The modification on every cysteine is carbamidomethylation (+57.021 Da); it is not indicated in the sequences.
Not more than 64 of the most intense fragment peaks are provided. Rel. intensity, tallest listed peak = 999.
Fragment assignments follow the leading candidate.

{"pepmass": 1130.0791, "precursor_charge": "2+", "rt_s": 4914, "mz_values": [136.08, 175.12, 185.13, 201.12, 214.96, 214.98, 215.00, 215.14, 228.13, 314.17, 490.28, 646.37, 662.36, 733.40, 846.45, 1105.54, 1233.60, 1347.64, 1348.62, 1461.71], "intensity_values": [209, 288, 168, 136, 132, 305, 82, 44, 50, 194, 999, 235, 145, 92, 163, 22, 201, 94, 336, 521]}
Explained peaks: y1 (175.12) | b2 (185.13) | internal NI (228.13) | b3 (314.17) | y4 (490.28) | y6 (646.37) | y8 (846.45) | y10 (1105.54) | y11 (1233.60) | y12 (1348.62) | y13 (1461.71)
Putative peptide: LAEVSANIIDQCVAQ[+0.9840]GVPFAR
Confidence in the match: probable, 95%
Mods: deamidation on Q15; Chemical formula: C98H159N27O32S; Share of listed intensity explained: 72%; Precursor neutral mass: 2258.144 Da; Residues whose order the peaks leave open: L1-A2, V4-I8, C12-V13, A14-Q15, G16-V17, P18-A20

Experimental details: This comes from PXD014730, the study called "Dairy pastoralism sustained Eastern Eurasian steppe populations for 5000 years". Sample details: organism: Homo sapiens (ancient); material: dental calculus; extract: demineralized, SP3 protein extraction. The enzyme used for digestion was trypsin. Instrument: Q Exactive.